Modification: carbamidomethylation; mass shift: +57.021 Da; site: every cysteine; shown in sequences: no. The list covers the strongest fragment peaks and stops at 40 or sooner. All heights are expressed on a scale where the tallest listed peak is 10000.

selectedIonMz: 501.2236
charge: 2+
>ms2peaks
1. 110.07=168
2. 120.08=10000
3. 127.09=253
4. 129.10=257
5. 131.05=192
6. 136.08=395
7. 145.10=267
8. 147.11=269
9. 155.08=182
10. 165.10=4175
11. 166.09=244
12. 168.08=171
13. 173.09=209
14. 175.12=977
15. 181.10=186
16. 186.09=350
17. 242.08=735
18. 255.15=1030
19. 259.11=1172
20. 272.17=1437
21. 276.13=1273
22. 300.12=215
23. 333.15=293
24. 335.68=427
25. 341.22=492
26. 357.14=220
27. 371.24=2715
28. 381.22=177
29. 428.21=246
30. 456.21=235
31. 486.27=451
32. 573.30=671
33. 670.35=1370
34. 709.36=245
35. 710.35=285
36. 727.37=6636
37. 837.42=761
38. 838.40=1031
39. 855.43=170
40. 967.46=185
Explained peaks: y1 at 147.11, y3 at 381.22, y1-H2O at 129.10, imm(F) at 120.08, imm(Y) at 136.08
Likeliest peptide: EPACYSFK (confidence 75%)

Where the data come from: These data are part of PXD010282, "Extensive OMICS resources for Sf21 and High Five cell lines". The study covers Spodoptera frugiperda and Trichoplusia ni. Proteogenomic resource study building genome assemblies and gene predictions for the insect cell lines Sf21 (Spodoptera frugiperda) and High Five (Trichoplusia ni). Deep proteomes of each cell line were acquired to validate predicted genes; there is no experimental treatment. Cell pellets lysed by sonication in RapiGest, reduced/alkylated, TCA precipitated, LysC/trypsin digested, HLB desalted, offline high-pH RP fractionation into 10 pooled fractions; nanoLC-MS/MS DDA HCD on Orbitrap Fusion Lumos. Sample conditions: strain: Sf21; material: cells; extract: tryptic peptides, high pH reversed-phase prefractionated; method: MaxQuant Andromeda peak list, HCD FTMS. The proteins underwent trypsin digestion. Fragment m/z values are singly charged equivalents where a charge could be assigned, and as recorded otherwise.